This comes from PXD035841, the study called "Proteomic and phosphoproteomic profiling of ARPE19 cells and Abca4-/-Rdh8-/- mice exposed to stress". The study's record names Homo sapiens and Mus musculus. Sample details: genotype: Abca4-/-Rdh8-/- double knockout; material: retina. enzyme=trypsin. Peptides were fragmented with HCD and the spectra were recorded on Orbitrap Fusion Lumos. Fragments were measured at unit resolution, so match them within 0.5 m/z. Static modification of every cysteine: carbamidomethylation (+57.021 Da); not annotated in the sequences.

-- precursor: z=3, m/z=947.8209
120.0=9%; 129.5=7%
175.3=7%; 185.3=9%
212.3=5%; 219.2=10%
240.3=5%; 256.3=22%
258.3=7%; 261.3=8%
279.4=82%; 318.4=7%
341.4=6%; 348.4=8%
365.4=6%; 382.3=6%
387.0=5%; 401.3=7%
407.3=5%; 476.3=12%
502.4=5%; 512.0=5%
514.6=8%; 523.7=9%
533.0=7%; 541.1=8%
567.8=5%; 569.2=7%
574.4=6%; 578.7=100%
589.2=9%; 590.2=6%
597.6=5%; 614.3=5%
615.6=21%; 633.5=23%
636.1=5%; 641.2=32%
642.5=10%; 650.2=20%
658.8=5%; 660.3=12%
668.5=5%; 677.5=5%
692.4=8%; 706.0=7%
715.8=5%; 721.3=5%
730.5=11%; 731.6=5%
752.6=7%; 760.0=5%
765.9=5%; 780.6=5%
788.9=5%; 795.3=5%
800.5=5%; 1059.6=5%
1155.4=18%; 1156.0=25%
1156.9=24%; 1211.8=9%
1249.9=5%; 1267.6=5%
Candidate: PLHQLATDSTFSMEQPGGTLDLTLIR (near certain)
Modifications: none; Chemical formula: C124H201N33O41S; Monoisotopic mass: 2840.4378 Da; Matched intensity: 33%; Source protein: Transcription intermediary factor 1-beta (Trim28, Q62318); Protein positions: 719-744; Organism: Mus musculus; Observed mass: 2840.441 Da; Order not shown by the fragments: P1-H3, T7-F11, M13-Q15, P16-L20, L24-R26
Peak annotations: {"y11^2": 578.7, "y5": 615.6, "b12^2": 650.2, "b6": 660.3, "b4": 476.3, "y6": 730.5, "y12^2 or b6-H2O": 642.5, "b11": 1211.8, "imm. F": 120.0, "b5": 589.2, "b3": 348.4, "y3": 401.3, "y4": 502.4, "y6 iso1": 731.6}